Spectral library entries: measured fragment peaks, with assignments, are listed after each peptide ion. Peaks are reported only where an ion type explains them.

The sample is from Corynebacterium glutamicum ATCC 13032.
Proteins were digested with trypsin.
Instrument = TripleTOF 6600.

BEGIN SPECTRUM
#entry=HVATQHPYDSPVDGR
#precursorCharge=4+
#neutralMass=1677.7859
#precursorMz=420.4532
110.072;100% = immonium H
112.088;12% = immonium R-NH3
158.091;11% = y(1)-NH3
175.118;18% = y(1)
209.140;56% = a(2)
215.113;13% = y(2)-NH3
232.142;39% = y(2)
237.135;26% = b(2)
330.146;8% = y(3)-NH3
347.167;47% = y(3)
376.149;17% = PYD internal
446.235;7% = y(4)
509.280;7% = a(5)
519.264;9% = b(5)-H2O
537.281;22% = b(5)
543.287;8% = y(5)
674.337;11% = b(6)
END SPECTRUM
P(correct): 99%

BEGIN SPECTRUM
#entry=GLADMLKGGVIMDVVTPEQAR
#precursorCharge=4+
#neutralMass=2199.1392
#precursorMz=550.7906
104.055;17% = immonium M
143.118;55% = a(2)
158.095;24% = y(1)-NH3
171.115;31% = b(2)
175.122;21% = y(1)
229.130;18% = y(2)-NH3
374.218;24% = y(3)
503.259;38% = y(4)
573.293;14% = y(10)++
583.272;21% = y(5)-NH3
600.311;100% = y(5)
729.385;10% = b(7)
800.430;20% = y(7)
1014.509;10% = y(9)
1055.594;7% = b(11)
1301.653;14% = b(13)
END SPECTRUM
P(correct): 99%